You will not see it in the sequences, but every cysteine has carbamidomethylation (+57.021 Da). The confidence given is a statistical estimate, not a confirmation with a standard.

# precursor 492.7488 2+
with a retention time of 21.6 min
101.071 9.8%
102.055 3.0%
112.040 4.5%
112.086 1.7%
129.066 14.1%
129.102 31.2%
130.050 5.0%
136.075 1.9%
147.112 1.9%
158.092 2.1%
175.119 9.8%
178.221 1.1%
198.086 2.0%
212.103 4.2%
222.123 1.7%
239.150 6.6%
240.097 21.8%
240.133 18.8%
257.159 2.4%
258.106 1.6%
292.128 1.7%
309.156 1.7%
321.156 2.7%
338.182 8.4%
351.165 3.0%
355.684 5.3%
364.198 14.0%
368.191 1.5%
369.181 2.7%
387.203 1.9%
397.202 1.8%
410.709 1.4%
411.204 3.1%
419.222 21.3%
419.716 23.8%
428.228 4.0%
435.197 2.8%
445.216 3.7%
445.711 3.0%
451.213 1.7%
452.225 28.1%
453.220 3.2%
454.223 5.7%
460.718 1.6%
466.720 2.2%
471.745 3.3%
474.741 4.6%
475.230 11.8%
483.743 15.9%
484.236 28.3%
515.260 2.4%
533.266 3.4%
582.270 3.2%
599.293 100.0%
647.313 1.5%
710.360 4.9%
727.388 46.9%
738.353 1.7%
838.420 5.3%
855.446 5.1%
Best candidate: (ac)-SQKFNYR (very likely)
PTMs: acetylation on the N-terminus
Precursor error: +0.6 ppm
Neutral mass: 983.483 Da
Residues whose order the peaks leave open: none
Ions assigned: 101.071 (immonium Q), 102.055 (a(1)), 112.086 (immonium R-NH3), 130.050 (b(1)), 136.075 (immonium Y), 158.092 (y(1)-NH3), 175.119 (y(1)), 240.097 (b(2)-H2O), 257.159 (internal-QK), 258.106 (b(2)), 321.156 (y(2)-NH3), 338.182 (y(2)), 355.684 (y(5)-NH3++), 364.198 (y(5)++), 368.191 (b(3)-H2O), 419.716 (y(6)-NH3++), 428.228 (y(6)++), 435.197 (y(3)-NH3), 452.225 (y(3)), 483.743 (prec-H2O++), 484.236 (prec-NH3++), 515.260 (b(4)-H2O), 533.266 (b(4)), 582.270 (y(4)-NH3), 599.293 (y(4)), 647.313 (b(5)), 710.360 (y(5)-NH3), 727.388 (y(5)), 838.420 (y(6)-NH3), 855.446 (y(6))

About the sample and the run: Sample conditions: run type: standard; material: synthetic tryptic peptide pool. Measured on Orbitrap Fusion ETD (HCD). Origin: chemical peptide synthesis.